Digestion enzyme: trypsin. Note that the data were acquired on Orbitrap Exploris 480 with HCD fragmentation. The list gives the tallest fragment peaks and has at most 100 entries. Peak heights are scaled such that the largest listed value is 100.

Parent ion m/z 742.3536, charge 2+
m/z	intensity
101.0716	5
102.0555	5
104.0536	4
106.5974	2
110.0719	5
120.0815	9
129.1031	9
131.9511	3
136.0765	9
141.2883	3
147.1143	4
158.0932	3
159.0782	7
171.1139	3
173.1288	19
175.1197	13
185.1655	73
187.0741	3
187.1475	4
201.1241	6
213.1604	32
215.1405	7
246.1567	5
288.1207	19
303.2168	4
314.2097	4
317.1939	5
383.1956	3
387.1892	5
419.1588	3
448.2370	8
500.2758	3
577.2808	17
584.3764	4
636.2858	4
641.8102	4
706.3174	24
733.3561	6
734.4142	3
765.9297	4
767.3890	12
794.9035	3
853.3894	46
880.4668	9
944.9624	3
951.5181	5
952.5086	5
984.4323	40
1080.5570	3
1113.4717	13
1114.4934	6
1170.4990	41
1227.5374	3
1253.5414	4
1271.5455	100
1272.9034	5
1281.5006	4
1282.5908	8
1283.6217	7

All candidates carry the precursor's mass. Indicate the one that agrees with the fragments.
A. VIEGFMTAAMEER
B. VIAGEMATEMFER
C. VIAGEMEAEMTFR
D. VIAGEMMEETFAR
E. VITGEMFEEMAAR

E = VITGEMFEEMAAR. Matched b and y ions: 5 for A, 4 for B, 4 for C, 5 for D and 15 for E.

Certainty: 99%
Marked peaks: 1271.5455 = y11+; 185.1655 = a2+; 853.3894 = y7+; 1170.4990 = y10+; 984.4323 = y8+; 213.1604 = b2+; 706.3174 = y6+; 288.1207 = int(TGE); 577.2808 = y5+; 1113.4717 = y9+; 175.1197 = y1+; 120.0815 = imm. F; 448.2370 = y4+; 159.0782 = int(TG); 215.1405 = int(IT); 733.3561 = prec-H2O++; 102.0555 = imm. E; 246.1567 = y2+; 317.1939 = y3+; 104.0536 = imm. M; 314.2097 = b3+; 1253.5414 = y11-H2O+; 636.2858 = y11++; 500.2758 = b5+; 187.0741 = int(GE); 158.0932 = y1-NH3+; 419.1588 = int(TGEM)